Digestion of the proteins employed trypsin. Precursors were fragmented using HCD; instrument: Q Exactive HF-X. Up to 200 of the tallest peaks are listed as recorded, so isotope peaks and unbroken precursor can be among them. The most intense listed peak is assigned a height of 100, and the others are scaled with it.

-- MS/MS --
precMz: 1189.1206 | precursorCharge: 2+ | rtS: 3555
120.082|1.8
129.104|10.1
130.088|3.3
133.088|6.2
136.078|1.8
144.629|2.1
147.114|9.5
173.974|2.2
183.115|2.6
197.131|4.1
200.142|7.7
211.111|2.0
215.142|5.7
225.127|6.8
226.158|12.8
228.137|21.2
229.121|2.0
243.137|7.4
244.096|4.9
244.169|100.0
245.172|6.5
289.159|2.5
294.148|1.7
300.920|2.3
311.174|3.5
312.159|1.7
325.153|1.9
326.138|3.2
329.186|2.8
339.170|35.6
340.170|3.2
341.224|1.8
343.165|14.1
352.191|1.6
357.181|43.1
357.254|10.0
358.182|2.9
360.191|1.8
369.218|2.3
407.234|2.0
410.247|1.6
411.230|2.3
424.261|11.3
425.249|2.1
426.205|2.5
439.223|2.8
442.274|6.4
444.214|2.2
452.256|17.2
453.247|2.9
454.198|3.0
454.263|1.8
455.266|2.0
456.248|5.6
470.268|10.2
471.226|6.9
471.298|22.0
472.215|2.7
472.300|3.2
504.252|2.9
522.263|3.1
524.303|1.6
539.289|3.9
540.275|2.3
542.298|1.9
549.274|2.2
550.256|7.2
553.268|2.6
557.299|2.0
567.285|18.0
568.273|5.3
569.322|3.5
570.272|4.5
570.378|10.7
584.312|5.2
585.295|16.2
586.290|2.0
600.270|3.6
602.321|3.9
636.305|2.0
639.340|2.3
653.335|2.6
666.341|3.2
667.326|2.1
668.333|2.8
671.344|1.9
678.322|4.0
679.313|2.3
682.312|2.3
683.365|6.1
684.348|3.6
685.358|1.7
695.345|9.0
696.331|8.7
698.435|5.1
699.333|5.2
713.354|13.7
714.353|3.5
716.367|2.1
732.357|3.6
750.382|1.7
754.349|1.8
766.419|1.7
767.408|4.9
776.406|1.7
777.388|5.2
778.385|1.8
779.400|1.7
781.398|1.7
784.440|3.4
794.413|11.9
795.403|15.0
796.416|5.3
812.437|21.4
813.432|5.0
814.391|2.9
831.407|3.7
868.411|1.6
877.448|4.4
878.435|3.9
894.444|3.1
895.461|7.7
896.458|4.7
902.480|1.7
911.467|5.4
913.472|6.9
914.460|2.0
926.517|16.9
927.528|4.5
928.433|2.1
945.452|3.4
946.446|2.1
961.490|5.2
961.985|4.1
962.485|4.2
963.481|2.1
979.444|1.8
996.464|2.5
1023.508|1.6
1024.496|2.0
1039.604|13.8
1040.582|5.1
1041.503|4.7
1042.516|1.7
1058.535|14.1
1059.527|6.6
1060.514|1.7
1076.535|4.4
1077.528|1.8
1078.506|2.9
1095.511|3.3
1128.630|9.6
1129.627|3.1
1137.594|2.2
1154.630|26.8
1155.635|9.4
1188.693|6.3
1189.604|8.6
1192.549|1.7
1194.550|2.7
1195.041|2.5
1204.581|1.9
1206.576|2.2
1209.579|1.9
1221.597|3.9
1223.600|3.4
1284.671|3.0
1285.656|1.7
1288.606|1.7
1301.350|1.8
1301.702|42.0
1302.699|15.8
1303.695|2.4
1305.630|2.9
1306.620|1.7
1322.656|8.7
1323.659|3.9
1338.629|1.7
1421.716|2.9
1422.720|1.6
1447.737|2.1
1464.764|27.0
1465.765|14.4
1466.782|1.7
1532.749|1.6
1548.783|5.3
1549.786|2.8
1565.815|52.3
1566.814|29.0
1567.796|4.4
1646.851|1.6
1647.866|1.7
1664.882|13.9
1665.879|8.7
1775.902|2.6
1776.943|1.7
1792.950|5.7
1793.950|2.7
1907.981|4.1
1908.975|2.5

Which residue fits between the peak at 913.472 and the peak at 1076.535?
Delta = 163.063; match: tyrosine (Y) (residue mass 163.063).

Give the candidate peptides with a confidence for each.
ELNLDQVTYFDLNNQVNIPK (very high)

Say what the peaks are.
y1 = 147.114, y2 = 244.169, y3 = 357.254, y4 = 471.298, y6 = 698.435, y8 = 926.517, y9 = 1039.604, y10 = 1154.630, y11 = 1301.702, y12 = 1464.764, y13 = 1565.815, y14 = 1664.882, y15 = 1792.950, y16 = 1907.981, b2 = 243.137, b3 = 357.181, b4 = 470.268, b5 = 585.295, b6 = 713.354, b8 = 913.472, b9 = 1076.535, b10 = 1223.600, b11 = 1338.629, y1-18 = 129.104, y1-17 = 130.088, y2-18 = 226.158, y10-17 = 1137.594, y11-17 = 1284.671, y12-17 = 1447.737, y13-17 = 1548.783, b2-18 = 225.127, b3-18 = 339.170, b4-18 = 452.256, b5-18 = 567.285, b5-17 = 568.273, b6-18 = 695.345, b6-17 = 696.331, b7-18 = 794.413, b7-17 = 795.403, b8-18 = 895.461, b9-18 = 1058.535, b10-17 = 1206.576, a2 = 215.142, a3 = 329.186, a4 = 442.274, a5 = 557.299, a6 = 685.358, internal LN-28 = 200.142, internal LN = 228.137, internal LD = 229.121, internal DQ = 244.096, internal LNL = 341.224, internal NLD = 343.165, internal VNIP = 424.261, internal DQVT = 444.214, internal QVNI = 455.266, internal LNLD = 456.248, internal NLDQ = 471.226, imm. F = 120.082, imm. Y = 136.078, y2+i = 245.172, b3-18+i = 340.170, b3+i = 358.182, y4+i = 472.300, b6+i = 714.353, b8-18+i = 896.458, y8+i = 927.528, y10+i = 1155.635, y11+i = 1302.699, y11+2i = 1303.695, y12+i = 1465.765, y13-17+i = 1549.786, y13+i = 1566.814, y14+i = 1665.879, y15+i = 1793.950, y16+i = 1908.975

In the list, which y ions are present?
y1, y2, y3, y4, y6, y8, y9, y10, y11, y12, y13, y14, y15 and y16.

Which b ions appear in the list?
b2, b3, b4, b5, b6, b8, b9, b10 and b11.